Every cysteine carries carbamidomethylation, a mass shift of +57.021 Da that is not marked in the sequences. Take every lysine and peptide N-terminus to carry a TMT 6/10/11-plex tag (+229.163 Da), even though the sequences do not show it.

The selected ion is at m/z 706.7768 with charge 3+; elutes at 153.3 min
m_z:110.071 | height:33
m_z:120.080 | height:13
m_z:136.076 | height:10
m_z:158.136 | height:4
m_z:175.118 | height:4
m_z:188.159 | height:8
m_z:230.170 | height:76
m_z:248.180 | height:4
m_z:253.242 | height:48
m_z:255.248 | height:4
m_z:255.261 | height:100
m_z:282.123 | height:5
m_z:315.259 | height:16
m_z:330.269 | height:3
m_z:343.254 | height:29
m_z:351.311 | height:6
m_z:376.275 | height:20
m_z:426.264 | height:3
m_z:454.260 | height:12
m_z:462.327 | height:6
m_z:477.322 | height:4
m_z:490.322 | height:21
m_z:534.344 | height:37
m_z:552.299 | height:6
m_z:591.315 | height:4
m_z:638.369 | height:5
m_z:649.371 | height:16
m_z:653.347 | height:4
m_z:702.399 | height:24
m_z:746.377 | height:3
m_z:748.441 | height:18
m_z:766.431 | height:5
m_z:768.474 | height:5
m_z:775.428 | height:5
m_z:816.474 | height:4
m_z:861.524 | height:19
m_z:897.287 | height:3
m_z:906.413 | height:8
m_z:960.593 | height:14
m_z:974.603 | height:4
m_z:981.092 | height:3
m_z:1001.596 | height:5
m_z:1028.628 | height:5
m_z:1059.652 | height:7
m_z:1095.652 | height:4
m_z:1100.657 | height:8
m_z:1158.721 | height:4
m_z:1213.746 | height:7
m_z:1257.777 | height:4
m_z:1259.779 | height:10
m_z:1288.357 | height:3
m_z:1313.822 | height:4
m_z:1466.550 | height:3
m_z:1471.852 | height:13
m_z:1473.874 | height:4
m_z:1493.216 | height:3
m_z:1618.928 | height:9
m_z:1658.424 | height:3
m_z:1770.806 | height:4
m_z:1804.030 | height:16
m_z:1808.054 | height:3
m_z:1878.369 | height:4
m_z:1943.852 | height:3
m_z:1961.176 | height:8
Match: LFPDKVVLVDGTK (99%)
Modifications: only the fixed ones | Chemical formula: C91[13C]12H171N18[15N]3O25 | Theoretical neutral mass: 2117.3069 Da | Mass error: +0.8 ppm | Cleavages seen: 11 of 12 | Protein match: VWFD domain-containing protein (MGAL_10B014862, A0A8B6EPT3) | Residues: 403-415 | Precursor neutral mass: 2117.309 Da
Identified fragments:
m_z:110.071 | height:33 | ann:unknown
m_z:120.080 | height:13 | ann:Imm-F
m_z:136.076 | height:10 | ann:unknown
m_z:158.136 | height:4 | ann:unknown
m_z:175.118 | height:4 | ann:unknown
m_z:188.159 | height:8 | ann:unknown
m_z:230.170 | height:76 | ann:tag ion
m_z:248.180 | height:4 | ann:unknown
m_z:253.242 | height:48 | ann:unknown
m_z:255.248 | height:4 | ann:unknown
m_z:255.261 | height:100 | ann:unknown
m_z:282.123 | height:5 | ann:unknown
m_z:315.259 | height:16 | ann:a1
m_z:330.269 | height:3 | ann:unknown
m_z:343.254 | height:29 | ann:b1
m_z:351.311 | height:6 | ann:unknown
m_z:376.275 | height:20 | ann:y1
m_z:426.264 | height:3 | ann:unknown
m_z:454.260 | height:12 | ann:unknown
m_z:462.327 | height:6 | ann:a2
m_z:477.322 | height:4 | ann:y2
m_z:490.322 | height:21 | ann:b2
m_z:534.344 | height:37 | ann:y3
m_z:552.299 | height:6 | ann:unknown
m_z:591.315 | height:4 | ann:unknown
m_z:638.369 | height:5 | ann:unknown
m_z:649.371 | height:16 | ann:y4
m_z:653.347 | height:4 | ann:unknown
m_z:702.399 | height:24 | ann:b4
m_z:746.377 | height:3 | ann:unknown
m_z:748.441 | height:18 | ann:y5
m_z:766.431 | height:5 | ann:unknown
m_z:768.474 | height:5 | ann:unknown
m_z:775.428 | height:5 | ann:unknown
m_z:816.474 | height:4 | ann:unknown
m_z:861.524 | height:19 | ann:y6
m_z:897.287 | height:3 | ann:unknown
m_z:906.413 | height:8 | ann:unknown
m_z:960.593 | height:14 | ann:y7
m_z:974.603 | height:4 | ann:unknown
m_z:981.092 | height:3 | ann:unknown
m_z:1001.596 | height:5 | ann:unknown
m_z:1028.628 | height:5 | ann:unknown
m_z:1059.652 | height:7 | ann:b5
m_z:1095.652 | height:4 | ann:unknown
m_z:1100.657 | height:8 | ann:unknown
m_z:1158.721 | height:4 | ann:b6
m_z:1213.746 | height:7 | ann:unknown
m_z:1257.777 | height:4 | ann:unknown
m_z:1259.779 | height:10 | ann:unknown
m_z:1288.357 | height:3 | ann:unknown
m_z:1313.822 | height:4 | ann:unknown
m_z:1466.550 | height:3 | ann:unknown
m_z:1471.852 | height:13 | ann:unknown
m_z:1473.874 | height:4 | ann:unknown
m_z:1493.216 | height:3 | ann:unknown
m_z:1618.928 | height:9 | ann:unknown
m_z:1658.424 | height:3 | ann:unknown
m_z:1770.806 | height:4 | ann:unknown
m_z:1804.030 | height:16 | ann:unknown
m_z:1808.054 | height:3 | ann:unknown
m_z:1878.369 | height:4 | ann:unknown
m_z:1943.852 | height:3 | ann:unknown
m_z:1961.176 | height:8 | ann:unknown

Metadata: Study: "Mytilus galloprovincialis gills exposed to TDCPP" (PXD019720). The sample derives from Mytilus galloprovincialis. Recorded for this sample: run type: fraction series; material: gills; mixed conditions: control, solvent control (acetone) and TDCPP 10 µg/L at 7 and 28 days; extract: high pH reversed-phase peptide fraction; fraction: fraction 7. The digesting enzyme was trypsin. Source instrument: LTQ Orbitrap Elite.